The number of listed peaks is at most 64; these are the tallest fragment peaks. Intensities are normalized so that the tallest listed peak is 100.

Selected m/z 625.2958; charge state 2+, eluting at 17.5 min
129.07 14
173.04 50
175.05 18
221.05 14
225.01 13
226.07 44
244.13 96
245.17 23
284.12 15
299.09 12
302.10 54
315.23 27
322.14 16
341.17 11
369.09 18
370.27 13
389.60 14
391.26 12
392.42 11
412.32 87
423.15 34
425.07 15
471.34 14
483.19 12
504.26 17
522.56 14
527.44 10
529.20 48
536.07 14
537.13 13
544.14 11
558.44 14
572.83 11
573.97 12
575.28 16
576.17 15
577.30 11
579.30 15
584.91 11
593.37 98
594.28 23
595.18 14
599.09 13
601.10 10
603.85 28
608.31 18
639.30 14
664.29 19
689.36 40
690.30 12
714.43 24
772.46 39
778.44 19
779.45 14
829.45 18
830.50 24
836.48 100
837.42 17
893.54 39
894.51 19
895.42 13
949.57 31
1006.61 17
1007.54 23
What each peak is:
- 175.05: y1+
- 322.14: y2+
- 423.15: y3+
- 593.37: y5+
- 664.29: y6+
- 778.44: y7+
- 893.54: y8+
- 1006.61: y9+
- 244.13: b2+
- 714.43: b7+
- 226.07: b2-H2O+
- 639.30: b6-H2O+
- 594.28: y5+ isotope
- 894.51: y8+ isotope
Interpretation: ENLDNAGLTM[Oxidation]R (99%)
PTMs: oxidation on M10
Molecular formula: C49H84N16O20S
Explained intensity: 31%
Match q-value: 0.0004
Organism: Ruminiclostridium cellulolyticum
Measured neutral mass: 1248.577 Da

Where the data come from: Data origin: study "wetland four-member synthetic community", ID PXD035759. Conditions of this sample: organism: Ruminiclostridium cellulolyticum + Desulfovibrio vulgaris + Methanospirillum hungatei + Methanosaeta concilii; strain: H10 + Hildenborough + JF-1 + GP6; material: cells (quad-culture cell pellet); medium: modified VM medium with 10 g/L cellulose. Enzymatic digestion was performed using trypsin. Instrument and fragmentation method: LTQ Orbitrap Elite, HCD. The fragment scans are low resolution (about ±0.5 m/z).